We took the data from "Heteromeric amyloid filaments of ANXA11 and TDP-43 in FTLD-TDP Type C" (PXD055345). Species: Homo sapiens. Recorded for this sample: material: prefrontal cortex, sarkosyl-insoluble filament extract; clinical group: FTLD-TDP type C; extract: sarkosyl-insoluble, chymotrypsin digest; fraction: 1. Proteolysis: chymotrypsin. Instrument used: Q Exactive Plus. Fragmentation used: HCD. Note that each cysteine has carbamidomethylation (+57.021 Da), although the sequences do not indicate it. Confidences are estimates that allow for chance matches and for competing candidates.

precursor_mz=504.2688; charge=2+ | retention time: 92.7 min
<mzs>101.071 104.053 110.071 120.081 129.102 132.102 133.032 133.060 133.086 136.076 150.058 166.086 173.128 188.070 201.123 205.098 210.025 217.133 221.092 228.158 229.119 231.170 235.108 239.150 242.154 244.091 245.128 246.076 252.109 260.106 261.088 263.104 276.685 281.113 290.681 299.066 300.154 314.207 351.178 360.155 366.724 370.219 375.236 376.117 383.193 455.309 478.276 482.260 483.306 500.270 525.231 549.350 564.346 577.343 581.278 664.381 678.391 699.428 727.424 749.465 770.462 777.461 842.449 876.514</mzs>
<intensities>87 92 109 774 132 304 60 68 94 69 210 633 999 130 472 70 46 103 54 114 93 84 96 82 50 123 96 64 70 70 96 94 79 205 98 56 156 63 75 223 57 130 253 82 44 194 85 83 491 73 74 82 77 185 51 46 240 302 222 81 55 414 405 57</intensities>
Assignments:
y1 +F: 166.086
y2 +D: 281.113
y4 +PF: 525.231
b3 +VRN: 370.219
b4 +L: 483.306
b4^2: 242.154
b5^2 +P: 290.681
b6 +F: 727.424
b7 +D: 842.449
y2-H2O: 263.104
b2-NH3: 239.150
a4: 455.309
a6: 699.428
internal PFD: 360.155
imm(F): 120.081
Possible peptides:
1. VRNLPFDF (prob. 99%)
PTMs: none | Precursor mass error: -0.6 ppm | Backbone bonds with an ion: 5 of 7 | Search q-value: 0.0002 | Species: Homo sapiens | Measured neutral mass: 1006.523 Da | Order not shown by the fragments: V1-N3
Further peaks fit a co-eluting peptide: SLLLHNVVL [z=2] - y1 132.102, b2 201.123, y2 231.170, b3 314.207, b5 564.346, b6 678.391, b7 777.461